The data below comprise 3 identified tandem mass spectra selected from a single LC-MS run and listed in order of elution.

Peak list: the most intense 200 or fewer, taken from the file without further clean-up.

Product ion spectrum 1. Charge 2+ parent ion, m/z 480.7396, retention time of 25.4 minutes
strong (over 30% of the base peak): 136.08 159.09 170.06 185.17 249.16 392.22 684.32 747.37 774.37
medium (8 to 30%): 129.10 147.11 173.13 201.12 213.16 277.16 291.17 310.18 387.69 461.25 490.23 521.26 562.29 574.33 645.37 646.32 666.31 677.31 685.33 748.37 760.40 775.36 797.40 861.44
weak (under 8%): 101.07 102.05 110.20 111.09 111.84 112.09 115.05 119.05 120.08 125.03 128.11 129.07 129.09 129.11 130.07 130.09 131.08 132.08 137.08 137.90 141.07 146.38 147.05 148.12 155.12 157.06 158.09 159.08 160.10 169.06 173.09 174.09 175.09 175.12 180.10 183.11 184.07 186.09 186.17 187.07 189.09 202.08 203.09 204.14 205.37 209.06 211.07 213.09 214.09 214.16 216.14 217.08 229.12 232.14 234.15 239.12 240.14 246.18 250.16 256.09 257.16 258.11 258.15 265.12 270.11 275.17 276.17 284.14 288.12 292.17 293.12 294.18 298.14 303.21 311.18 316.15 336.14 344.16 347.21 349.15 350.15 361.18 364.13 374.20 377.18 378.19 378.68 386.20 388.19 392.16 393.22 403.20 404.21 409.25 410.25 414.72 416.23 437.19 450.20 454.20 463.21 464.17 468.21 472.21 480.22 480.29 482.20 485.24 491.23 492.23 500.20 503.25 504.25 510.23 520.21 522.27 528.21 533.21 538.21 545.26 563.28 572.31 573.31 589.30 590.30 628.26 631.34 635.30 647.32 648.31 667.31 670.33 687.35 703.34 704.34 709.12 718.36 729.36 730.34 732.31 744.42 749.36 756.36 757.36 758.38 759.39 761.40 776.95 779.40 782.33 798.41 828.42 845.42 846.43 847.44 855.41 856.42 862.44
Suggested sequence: YIYETGSK
Confidence: near certain
Molecular formula: C44H65N9O15; Share of listed intensity explained: 37%; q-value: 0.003; Observed mass: 959.465 Da; Residues the ladder does not order: none
Matched peaks: imm. E (102.05); y1-H2O (129.10); y1-NH3 (130.09); imm. Y (136.08); imm. Y+i (137.08); y1 (147.11); y1+i (148.12); y2-H2O (216.14); y2 (234.15); a2 (249.16); a2+i (250.16); int. ETG-H2O (270.11); b2 (277.16); int. ETG (288.12); y3 (291.17); y3+i (292.17); y4-H2O (374.20); y4 (392.22); y4+i (393.22); y5-H2O (503.25); y5-H2O+i (504.25); y5 (521.26); y5+i (522.27); y6-H2O (666.31); y6-H2O+i (667.31); y6 (684.32); y6+i (685.33); y7-H2O (779.40); y7 (797.40); y7+i (798.41)
Probable second peptide in the scan: VTDALNATR, 2+, precursor 480.76. Ions: y1 (175.12); b2 (201.12); y2 (276.17); y3 (347.21); y4 (461.25); y5 (574.33); y6 (645.37); y7 (760.40); y8 (861.44)

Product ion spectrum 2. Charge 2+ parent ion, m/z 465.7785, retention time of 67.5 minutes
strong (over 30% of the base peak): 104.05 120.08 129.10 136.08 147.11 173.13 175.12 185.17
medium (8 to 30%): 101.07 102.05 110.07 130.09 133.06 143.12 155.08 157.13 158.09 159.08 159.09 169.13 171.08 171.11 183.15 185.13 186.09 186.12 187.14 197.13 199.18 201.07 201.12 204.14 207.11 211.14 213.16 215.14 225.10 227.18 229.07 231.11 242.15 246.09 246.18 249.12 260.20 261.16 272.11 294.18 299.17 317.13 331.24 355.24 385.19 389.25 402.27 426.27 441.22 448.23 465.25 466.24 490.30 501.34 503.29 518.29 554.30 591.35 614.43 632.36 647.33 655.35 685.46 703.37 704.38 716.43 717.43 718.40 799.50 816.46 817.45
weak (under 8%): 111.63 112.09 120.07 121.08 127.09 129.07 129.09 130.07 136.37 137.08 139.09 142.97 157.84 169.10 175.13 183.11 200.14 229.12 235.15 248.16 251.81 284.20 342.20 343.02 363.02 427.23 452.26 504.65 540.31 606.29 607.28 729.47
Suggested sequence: MNALVAAIK
Confidence: near certain
Molecular formula: C41H75N11O11S; Share of listed intensity explained: 26%; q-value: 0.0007; Observed mass: 929.542 Da; Residues the ladder does not order: none
Matched peaks: imm. M (104.05); y1-H2O (129.10); y1-NH3 (130.09); y1 (147.11); b2-NH3 (229.07); int. VAA (242.15); b2 (246.09); y2 (260.20); int. ALV (284.20); int. NAL (299.17); b3 (317.13); y3 (331.24); int. ALVA (355.24); y4 (402.27); y5 (501.34); y6 (614.43); y7 (685.46); y8 (799.50)

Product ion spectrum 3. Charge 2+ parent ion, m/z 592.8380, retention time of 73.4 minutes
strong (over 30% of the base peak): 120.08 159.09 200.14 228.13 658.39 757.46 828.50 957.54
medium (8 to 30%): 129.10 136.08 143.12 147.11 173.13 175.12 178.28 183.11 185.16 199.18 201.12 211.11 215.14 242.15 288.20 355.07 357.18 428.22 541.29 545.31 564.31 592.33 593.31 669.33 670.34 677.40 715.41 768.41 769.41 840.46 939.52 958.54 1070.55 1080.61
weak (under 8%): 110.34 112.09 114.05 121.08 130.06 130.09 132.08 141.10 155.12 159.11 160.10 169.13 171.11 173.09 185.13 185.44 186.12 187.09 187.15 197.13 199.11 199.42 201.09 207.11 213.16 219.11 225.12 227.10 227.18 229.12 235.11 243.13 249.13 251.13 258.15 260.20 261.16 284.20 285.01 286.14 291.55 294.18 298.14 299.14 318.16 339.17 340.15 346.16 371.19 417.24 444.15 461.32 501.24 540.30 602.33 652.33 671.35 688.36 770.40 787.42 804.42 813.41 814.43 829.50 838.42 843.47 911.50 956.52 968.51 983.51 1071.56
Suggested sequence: NLEAVIQELR
Confidence: near certain
Molecular formula: C51H89N15O17; Share of listed intensity explained: 46%; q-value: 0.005; Observed mass: 1183.661 Da; Residues the ladder does not order: N1-L2
Matched peaks: imm. R-NH3 (112.09); int. AV-CO (143.12); int. AV (171.11); int. EA-CO (173.09); y1 (175.12); int. VI-CO (185.16); a2 (200.14); int. EA (201.09); b2-NH3 (211.11); int. VI (213.16); int. LE-CO (215.14); int. LE-H2O (225.12); b2 (228.13); int. IQ (242.15); int. LE (243.13); int. AVI (284.20); y2 (288.20); b3-H2O (339.17); b3-NH3 (340.15); b3 (357.18); y3 (417.24); b4 (428.22); y4 (545.31); y5 (658.39); y6 (757.46); y7 (828.50); y7+i (829.50); y8-H2O (939.52); y8 (957.54); y8+i (958.54)

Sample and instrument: Digestion enzyme: trypsin. These spectra were measured on Orbitrap Fusion Lumos.